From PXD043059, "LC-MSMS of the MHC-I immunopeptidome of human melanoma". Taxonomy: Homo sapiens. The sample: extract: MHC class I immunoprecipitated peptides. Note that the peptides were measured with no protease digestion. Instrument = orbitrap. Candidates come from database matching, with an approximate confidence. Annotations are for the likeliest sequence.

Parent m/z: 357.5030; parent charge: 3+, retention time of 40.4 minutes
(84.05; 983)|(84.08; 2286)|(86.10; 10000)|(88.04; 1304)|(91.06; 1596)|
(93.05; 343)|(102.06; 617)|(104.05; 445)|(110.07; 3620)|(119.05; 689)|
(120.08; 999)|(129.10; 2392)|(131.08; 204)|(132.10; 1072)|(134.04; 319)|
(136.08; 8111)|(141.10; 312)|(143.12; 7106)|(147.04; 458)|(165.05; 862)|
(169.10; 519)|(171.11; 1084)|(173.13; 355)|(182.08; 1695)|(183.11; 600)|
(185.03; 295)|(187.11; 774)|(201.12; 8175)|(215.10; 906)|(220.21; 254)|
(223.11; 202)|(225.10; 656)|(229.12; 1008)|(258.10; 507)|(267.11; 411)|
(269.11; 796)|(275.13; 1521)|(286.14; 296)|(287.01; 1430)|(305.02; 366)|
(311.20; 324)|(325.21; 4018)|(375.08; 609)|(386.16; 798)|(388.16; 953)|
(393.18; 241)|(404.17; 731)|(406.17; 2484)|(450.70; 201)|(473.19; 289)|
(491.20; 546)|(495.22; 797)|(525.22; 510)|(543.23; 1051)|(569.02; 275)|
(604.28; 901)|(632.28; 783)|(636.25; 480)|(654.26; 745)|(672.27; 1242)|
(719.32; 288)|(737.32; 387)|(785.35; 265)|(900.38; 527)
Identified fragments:
84.05 E-H2O immonium
86.10 L/I immonium
88.04 D immonium
102.06 E immonium
110.07 H immonium
136.08 Y immonium
143.12 a2
171.11 b2
182.08 y1
187.11 int(VD-CO)
201.12 int(DL-CO)
215.10 int(VD)
225.10 int(HS)
229.12 int(DL)
267.11 int(EH)
269.11 y2
275.13 int(HH)
286.14 b3
386.16 int(EHH-H2O)
388.16 y3-H2O
393.18 y6++
404.17 int(EHH)
406.17 y3
450.70 y7++
491.20 int(EHHS)
495.22 int(DLEH)
525.22 y4-H2O
543.23 y4
654.26 y5-H2O
672.27 y5
785.35 y6
900.38 y7
Putative peptide: AVDLEHHSY [near certain, 99%]
Modified residues: none
Mass error: +4.0 ppm
Share of listed intensity explained: 71%
Bond coverage: 7 of 8
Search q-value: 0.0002
From protein: Exosome complex component 10 (EXOSC10, Q01780)
Position in protein: 311-319
Taxon: Homo sapiens
Precursor neutral mass: 1069.487 Da